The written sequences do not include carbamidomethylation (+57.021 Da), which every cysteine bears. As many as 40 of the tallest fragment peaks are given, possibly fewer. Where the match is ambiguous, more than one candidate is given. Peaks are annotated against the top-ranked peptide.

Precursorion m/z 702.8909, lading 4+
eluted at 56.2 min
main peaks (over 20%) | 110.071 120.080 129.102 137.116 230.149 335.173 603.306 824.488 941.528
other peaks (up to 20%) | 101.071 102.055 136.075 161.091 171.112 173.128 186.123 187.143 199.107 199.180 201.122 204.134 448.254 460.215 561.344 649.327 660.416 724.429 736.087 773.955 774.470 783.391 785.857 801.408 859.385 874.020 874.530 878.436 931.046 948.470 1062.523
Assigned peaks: y2 = 204.134, y3 = 335.173, y4 = 448.254, y5 = 561.344, y6 = 660.416, y8 = 874.530, y13(2+) = 724.429, y14(2+) = 773.955, y15(2+) = 824.488, y16(2+) = 874.020, y17(2+) = 931.046, y20(3+) = 736.087, b2 = 230.149, b7 = 603.306, b9 = 801.408, b10 = 948.470, b11 = 1062.523, y1-H2O = 129.102, y2-H2O = 186.123, b9-H2O = 783.391, internal PT-CO = 171.112, internal VT-CO = 173.128, internal PT = 199.107, internal VT = 201.122, internal PTFN = 460.215, imm(F) = 120.080
Candidate: TKSTGGAPTFNVTVTKTDKTLVLLMGK
Est. probability: 99%
Chemical formula: C124H214N32O39S
Theoretical neutral mass: 2807.5467 Da
Matched intensity: 74%
Source protein: Profilin-1 (PFN1, P07737)
Residues: 90-116
Taxon: Homo sapiens
Observed mass: 2807.534 Da

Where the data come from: Sampled organism(s): Homo sapiens. Conditions of this sample: material: cell lysate; method: SILAC, Q Exactive; silac pair: MCF-10A vs MCF-7. Enzyme: trypsin. The fragmentation method was HCD.